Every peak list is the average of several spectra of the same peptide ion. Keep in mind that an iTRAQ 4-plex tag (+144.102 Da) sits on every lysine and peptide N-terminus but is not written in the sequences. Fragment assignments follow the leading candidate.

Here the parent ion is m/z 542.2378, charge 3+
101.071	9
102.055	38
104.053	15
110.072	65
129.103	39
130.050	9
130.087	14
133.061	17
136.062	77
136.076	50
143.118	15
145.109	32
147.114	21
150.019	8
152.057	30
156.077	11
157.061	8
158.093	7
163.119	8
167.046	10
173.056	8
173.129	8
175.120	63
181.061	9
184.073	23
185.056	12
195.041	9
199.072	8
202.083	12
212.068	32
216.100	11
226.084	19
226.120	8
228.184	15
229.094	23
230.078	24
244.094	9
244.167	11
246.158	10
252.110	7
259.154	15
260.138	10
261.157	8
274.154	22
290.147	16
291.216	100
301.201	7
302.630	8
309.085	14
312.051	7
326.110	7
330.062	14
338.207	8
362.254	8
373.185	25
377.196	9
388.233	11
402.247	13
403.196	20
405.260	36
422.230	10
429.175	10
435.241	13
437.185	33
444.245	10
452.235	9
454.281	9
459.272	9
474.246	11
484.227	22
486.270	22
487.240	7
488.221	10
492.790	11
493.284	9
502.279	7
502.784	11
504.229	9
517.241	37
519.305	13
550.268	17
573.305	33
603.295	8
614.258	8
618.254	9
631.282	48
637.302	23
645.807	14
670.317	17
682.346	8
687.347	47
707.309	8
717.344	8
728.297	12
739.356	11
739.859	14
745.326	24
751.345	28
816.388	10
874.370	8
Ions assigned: {"y_1+": 175.120, "b_4+": 631.282, "y_6-CH4SO+": 687.347, "Imm-E": 102.055, "b_3+": 517.241, "y_5-CH4SO+": 573.305, "y_3+": 437.185, "whole tag": 145.109, "y_6+": 751.345, "y_3-CH4SO+": 373.185, "b_5+": 745.326, "y_5+": 637.302, "y_4-CH4SO+": 486.270, "b_1+": 274.154, "b_2+": 403.196, "y_4+": 550.268, "y_2+": 290.147, "Imm-M": 104.053, "b_5-NH3+": 728.297, "y_7-CH4SO+": 816.388, "a_1+": 246.158, "b_6+": 874.370, "b_4-NH3+": 614.258, "a_4+": 603.295, "y_1-NH3+": 158.093}
Call: EENNNENSLM[Oxidation]DR
Probability: 99%
Also possible: -
Mods: oxidation on M10; Elemental formula: C59[13C]3H101N20[15N]O28S; Explained intensity: 34%

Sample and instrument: The origin of the sample is Plasmodium falciparum. Spectra were acquired by HCD fragmentation.